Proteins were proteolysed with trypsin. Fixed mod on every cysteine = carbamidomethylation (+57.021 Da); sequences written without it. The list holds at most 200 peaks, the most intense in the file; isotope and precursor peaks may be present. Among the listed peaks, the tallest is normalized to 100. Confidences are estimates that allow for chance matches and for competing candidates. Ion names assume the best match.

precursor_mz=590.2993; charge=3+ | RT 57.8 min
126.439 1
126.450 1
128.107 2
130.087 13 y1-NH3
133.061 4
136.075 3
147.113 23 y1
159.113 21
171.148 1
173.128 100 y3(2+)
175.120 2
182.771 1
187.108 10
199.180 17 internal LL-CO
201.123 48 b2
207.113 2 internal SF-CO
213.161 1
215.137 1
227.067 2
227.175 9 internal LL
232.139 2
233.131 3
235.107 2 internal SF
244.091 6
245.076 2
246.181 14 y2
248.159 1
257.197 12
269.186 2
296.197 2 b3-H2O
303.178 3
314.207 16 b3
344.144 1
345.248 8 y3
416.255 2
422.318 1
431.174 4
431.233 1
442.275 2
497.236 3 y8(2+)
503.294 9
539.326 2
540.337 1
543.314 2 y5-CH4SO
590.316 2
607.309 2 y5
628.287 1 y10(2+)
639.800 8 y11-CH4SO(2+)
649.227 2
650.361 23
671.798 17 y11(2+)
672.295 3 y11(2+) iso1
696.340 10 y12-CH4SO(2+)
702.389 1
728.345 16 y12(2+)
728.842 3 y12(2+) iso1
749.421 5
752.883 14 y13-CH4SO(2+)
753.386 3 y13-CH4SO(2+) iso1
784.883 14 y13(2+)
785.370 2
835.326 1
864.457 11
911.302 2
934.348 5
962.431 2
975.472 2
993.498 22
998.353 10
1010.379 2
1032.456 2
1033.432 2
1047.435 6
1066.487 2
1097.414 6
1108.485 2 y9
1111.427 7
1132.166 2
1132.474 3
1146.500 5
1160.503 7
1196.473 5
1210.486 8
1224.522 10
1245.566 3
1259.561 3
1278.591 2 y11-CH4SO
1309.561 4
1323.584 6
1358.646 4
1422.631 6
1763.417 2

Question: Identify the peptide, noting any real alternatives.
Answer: SLLLSFDDRDM(ox)DVVK [almost certain, 99%]